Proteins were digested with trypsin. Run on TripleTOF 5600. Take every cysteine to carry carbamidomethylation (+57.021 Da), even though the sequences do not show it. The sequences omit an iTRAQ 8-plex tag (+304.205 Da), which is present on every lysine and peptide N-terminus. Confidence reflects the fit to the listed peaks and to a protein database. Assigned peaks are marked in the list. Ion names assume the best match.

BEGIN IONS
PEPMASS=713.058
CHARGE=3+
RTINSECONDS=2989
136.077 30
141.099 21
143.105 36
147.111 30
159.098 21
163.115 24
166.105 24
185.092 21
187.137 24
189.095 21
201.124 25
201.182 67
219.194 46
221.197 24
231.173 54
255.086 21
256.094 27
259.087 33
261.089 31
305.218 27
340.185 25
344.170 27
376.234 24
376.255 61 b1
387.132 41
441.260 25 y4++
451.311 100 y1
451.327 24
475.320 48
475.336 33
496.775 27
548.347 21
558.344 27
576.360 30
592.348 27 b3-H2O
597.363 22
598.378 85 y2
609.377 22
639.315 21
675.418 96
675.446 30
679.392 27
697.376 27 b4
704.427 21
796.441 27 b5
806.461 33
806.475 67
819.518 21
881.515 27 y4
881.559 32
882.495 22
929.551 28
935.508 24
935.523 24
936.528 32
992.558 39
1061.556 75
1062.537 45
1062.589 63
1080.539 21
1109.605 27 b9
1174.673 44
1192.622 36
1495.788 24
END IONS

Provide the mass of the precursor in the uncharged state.
2136.152 Da, i.e. (m/z − 1.00728) × 3.

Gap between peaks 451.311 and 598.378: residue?
Gap of 147.067 observed, consistent with residue mass 147.068 for phenylalanine (F).

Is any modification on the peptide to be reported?
No, none to report.

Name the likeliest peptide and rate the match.
AFSSVGGAQFPWFK (confident)

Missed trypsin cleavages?
Missed sites: 0.

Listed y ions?
y1, y2 and y4.

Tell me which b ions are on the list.
b1, b4, b5 and b9.

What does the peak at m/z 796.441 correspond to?
m/z 796.441 is assigned as b5, that is, the first 5 residues (AFSSV), charge 1+.